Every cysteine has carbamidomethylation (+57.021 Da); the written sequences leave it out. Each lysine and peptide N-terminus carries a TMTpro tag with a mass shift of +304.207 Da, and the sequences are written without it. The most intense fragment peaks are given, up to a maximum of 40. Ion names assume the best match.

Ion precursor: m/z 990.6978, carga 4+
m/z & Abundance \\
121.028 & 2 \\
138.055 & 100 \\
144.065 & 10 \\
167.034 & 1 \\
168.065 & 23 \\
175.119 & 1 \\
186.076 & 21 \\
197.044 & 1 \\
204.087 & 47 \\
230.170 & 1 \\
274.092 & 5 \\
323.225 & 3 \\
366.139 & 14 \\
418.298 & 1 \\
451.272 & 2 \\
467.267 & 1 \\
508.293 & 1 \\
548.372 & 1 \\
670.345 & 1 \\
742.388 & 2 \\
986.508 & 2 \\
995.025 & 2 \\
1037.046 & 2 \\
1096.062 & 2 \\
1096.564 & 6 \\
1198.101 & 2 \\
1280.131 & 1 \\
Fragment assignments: nothing assigned
Possible peptides: no reliable match
Measured neutral mass: 3958.762 Da

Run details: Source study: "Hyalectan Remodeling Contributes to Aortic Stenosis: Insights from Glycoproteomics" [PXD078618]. Biological source: Homo sapiens. The sample: material: aortic valve leaflet; extract: guanidine HCl extract, glycopeptide enriched (HILIC-Z); multiplexed groups: control valve, noncalcified and calcified regions of diseased valve, pooled reference. The sample was digested using trypsin. These are HCD spectra acquired on Orbitrap Ascend.